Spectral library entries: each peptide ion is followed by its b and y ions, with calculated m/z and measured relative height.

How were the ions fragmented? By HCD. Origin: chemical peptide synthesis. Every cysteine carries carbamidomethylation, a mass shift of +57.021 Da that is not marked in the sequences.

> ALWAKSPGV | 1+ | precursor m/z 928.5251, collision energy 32
175.11: 1 = y2
185.13: 8 = b2
272.16: 26 = y3
359.19: 13 = y4
371.21: 92 = b3
442.24: 65 = b4
487.29: 20 = y5
558.32: 8 = y6
570.34: 17 = b5
657.37: 100 = b6
744.40: 4 = y7
754.42: 3 = b7
811.45: 2 = b8

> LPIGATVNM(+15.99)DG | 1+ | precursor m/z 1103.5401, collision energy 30
211.14: 49 = b2
324.23: 16 = b3
338.10: 37 = y3
381.25: 33 = b4
452.14: 100 = y4
452.29: 61 = b5
551.21: 17 = y5
553.33: 77 = b6
652.26: 24 = y6
652.40: 61 = b7
723.30: 5 = y7
766.45: 46 = b8
780.32: 24 = y8
893.40: 7 = y9
913.48: 11 = b9
990.46: 38 = y10
1028.51: 16 = b10

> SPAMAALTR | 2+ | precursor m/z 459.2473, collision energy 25
175.12: 3 = y1
185.09: 38 = b2
256.13: 54 = b3
276.17: 6 = y2
331.69: 3 = y6++
367.20: 2 = y7++
387.17: 16 = b4
389.25: 14 = y3
415.73: 79 = y8++
458.21: 12 = b5
460.29: 43 = y4
529.24: 4 = b6
531.32: 100 = y5
642.33: 1 = b7
662.37: 75 = y6
733.40: 87 = y7
743.38: 1 = b8
830.46: 3 = y8

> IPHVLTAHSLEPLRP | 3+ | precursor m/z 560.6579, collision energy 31
116.07: 40 = y1
211.14: 23 = b2
348.20: 15 = b3
435.25: 21 = b8++
447.27: 14 = b4
474.77: 40 = y8++
478.77: 14 = b9++
482.31: 88 = y4
611.35: 58 = y5
617.35: 56 = y11++
666.89: 71 = y12++
704.90: 14 = b13++
724.44: 52 = y6
735.41: 71 = y13++
783.94: 22 = y14++
811.47: 100 = y7
948.53: 16 = y8
1233.69: 18 = y11

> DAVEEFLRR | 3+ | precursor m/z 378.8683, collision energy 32
175.12: 83 = y1
187.07: 17 = b2
296.19: 32 = y4++
360.71: 37 = y5++
425.23: 91 = y6++
474.77: 100 = y7++
510.29: 8 = y8++

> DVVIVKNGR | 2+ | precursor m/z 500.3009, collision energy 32
175.12: 100 = y1
215.10: 98 = b2
314.17: 30 = b3
343.72: 28 = y6++
346.18: 24 = y3
393.25: 18 = y7++
474.28: 53 = y4